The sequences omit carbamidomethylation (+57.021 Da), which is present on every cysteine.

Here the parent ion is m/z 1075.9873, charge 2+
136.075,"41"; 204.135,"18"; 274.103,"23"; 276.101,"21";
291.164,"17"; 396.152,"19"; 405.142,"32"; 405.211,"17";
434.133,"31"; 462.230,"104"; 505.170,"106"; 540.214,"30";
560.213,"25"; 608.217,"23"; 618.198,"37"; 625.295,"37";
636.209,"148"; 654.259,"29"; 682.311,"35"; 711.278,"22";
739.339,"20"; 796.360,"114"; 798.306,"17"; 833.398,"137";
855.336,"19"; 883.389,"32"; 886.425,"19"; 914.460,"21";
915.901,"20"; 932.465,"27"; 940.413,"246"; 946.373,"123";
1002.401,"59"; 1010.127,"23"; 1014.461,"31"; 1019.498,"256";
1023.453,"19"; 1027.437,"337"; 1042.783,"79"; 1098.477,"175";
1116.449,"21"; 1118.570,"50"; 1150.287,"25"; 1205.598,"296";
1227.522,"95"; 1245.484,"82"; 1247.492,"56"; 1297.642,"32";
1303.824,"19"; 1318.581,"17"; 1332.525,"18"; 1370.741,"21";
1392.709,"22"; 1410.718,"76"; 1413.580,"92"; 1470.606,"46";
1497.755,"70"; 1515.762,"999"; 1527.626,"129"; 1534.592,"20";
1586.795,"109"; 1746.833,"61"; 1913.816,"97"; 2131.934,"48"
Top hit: MSGECAPNVSVSVSTSHTTIS
Probability: 0.99
Modified residues: only the fixed ones
Elemental formula: C86H143N25O35S2
Precursor mass error: -0.9 ppm
Bond coverage: 9 of 20
Organism: Homo sapiens
Precursor neutral mass: 2149.960 Da
Termini: one end was not made by the enzyme
Residues whose order the peaks leave open: M1-G3, P7-V9, S14-S21
Fragment annotation:
833.398	y8
932.465	y9
1019.498	y10
1118.570	y11
1205.598	y12
1515.762	y15
1586.795	y16
1746.833	y17
276.101	b3
405.142	b4
636.209	b6
946.373	b9
1318.581	b13
914.460	y9-H2O
1497.755	y15-H2O
618.198	b6-H2O
1014.461	b20-H2O²⁺
608.217	a6
274.103	internal SGE
434.133	internal SGEC

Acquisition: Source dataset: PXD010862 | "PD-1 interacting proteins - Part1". The sample was obtained from Mus musculus. Experimental condition: material: CD4+ effector T cells; extract: Strep-Tactin affinity purification of PD-1 complexes. The protease here was trypsin. Mass spectrometer used: Orbitrap Fusion Lumos. Multiply charged fragments may be listed at their singly charged m/z, since the data were charge-deconvoluted.